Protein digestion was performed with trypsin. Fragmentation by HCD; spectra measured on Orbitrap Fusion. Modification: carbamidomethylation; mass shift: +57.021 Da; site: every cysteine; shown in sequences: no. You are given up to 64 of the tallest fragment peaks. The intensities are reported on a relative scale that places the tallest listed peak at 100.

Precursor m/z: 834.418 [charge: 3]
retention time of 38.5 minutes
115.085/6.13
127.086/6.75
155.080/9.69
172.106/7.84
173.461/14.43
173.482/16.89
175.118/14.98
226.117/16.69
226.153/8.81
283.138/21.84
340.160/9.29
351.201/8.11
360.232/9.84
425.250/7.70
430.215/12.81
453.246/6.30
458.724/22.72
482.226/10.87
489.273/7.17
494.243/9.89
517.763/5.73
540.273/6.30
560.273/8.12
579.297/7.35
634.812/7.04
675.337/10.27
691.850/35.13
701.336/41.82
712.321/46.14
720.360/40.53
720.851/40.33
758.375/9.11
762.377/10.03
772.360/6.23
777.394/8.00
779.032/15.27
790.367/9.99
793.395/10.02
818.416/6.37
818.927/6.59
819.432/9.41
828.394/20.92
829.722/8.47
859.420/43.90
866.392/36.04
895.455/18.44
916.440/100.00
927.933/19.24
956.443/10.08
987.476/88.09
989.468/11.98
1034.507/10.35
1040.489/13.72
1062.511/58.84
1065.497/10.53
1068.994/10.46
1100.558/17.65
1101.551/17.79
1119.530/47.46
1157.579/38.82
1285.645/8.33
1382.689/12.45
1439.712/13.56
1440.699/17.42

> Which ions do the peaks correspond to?
175.12,y1
360.23,y3
489.27,y4
675.34,y6
859.42,y8
430.22,y8(2+)
916.44,y9
458.72,y9(2+)
987.48,y10
494.24,y10(2+)
1100.56,y11
1157.58,y12
579.30,y12(2+)
1285.65,y13
1382.69,y14
691.85,y14(2+)
1439.71,y15
720.36,y15(2+)
818.42,y17(2+)
895.46,y19(2+)
712.32,b8
866.39,b10
482.23,b11(2+)
1062.51,b12
1119.53,b13
560.27,b13(2+)
701.34,b16(2+)
793.40,b18(2+)
172.11,y3-NH3(2+)
634.81,y13-NH3(2+)
283.14,b7-H2O(2+)
127.09,internal GP-CO
155.08,internal GP
226.12,internal PQ
226.15,internal PK
340.16,internal GPQG
351.20,internal PGPV

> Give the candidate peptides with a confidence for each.
1. GDAGPKGEPGPVGPQGLAGPSGEEGKR 99%

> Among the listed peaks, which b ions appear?
b8, b10, b11, b12, b13, b16 and b18.

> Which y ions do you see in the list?
y1, y3, y4, y6, y8, y9, y10, y11, y12, y13, y14, y15, y17 and y19.